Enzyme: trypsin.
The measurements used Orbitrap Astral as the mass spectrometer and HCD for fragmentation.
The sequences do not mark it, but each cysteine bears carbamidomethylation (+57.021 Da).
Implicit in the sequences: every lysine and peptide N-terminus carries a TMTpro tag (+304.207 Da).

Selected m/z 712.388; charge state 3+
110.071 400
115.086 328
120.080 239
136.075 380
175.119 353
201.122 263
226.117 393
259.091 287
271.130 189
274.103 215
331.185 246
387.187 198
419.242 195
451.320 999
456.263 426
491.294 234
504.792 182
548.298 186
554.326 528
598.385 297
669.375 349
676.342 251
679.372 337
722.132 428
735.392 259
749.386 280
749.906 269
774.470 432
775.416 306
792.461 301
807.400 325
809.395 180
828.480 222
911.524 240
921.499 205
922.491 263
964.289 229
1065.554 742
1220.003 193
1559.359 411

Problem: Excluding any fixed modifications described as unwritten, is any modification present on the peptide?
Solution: The answer is no.

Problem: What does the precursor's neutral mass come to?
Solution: Evaluating 3 × (m/z − 1.00728) gives 2134.142 Da.

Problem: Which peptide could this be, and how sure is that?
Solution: WSTLSADIEETFK
Conf.: 0.99
Close rivals: none

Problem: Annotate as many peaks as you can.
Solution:
- 451.320: y1
- 598.385: y2
- 828.480: y4
- 491.294: b1
- 679.372: b3
- 792.461: b4
- 1065.554: b7
- 274.103: internal SAD
- 387.187: internal LSAD
- 120.080: immonium F

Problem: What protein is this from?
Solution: Conserved oligomeric Golgi complex subunit 7 (COG7, P83436), residues 131 to 143.

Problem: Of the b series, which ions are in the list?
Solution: b1, b3, b4 and b7.

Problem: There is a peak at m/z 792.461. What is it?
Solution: m/z 792.461 is assigned as b4, that is, the first 4 residues (WSTL), charge 1+.

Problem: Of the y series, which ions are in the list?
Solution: y1, y2 and y4.